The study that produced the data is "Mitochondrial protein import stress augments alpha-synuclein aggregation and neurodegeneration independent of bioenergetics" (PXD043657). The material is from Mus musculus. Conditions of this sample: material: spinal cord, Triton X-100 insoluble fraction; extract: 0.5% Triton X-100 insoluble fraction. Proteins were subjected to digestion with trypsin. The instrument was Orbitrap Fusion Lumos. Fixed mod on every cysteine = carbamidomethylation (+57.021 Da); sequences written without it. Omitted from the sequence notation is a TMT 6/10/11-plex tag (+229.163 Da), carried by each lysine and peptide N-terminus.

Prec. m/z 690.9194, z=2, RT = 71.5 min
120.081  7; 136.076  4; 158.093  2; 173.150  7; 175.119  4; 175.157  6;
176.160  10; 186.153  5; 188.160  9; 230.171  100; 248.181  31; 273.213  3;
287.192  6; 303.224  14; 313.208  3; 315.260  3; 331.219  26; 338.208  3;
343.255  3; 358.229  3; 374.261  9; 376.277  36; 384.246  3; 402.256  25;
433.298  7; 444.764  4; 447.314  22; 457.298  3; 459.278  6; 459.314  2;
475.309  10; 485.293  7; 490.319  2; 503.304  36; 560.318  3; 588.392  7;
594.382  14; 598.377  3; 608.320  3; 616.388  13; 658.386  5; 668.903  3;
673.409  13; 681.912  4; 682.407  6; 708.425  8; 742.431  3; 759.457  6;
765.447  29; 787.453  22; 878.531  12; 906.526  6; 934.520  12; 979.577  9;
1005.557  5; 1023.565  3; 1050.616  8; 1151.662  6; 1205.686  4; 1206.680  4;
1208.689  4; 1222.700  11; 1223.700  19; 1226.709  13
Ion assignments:
ion	m/z
y1 +K	376.277
y2 +A	447.314
y3 +F	594.382
y4 +N	708.425
y5 +G	765.447
y6 +L	878.531
y7 +T	979.577
y8 +A	1050.616
b1 +T	331.219
b2 +A	402.256
b3 +T	503.304
b4 +L	616.388
b5 +G	673.409
b6 +N	787.453
b7 +F	934.520
b8 +A	1005.557
b2-H2O	384.246
b3-H2O	485.293
b4-H2O	598.377
a1	303.224
a2	374.261
a3	475.309
a4	588.392
a6	759.457
a7	906.526
precursor-H2O(2+)	681.912
precursor-NH3(2+)	682.407
immonium F	120.081
whole tag	230.171
Peptide matches:
1. TATLGNFAK, probability 0.99
PTMs: only the fixed ones; Elemental formula: C57[13C]8H107N13[15N]2O17; Calculated monoisotopic mass: 1379.8178 Da; Bonds covered: 8 of 8; Order taken from the database: none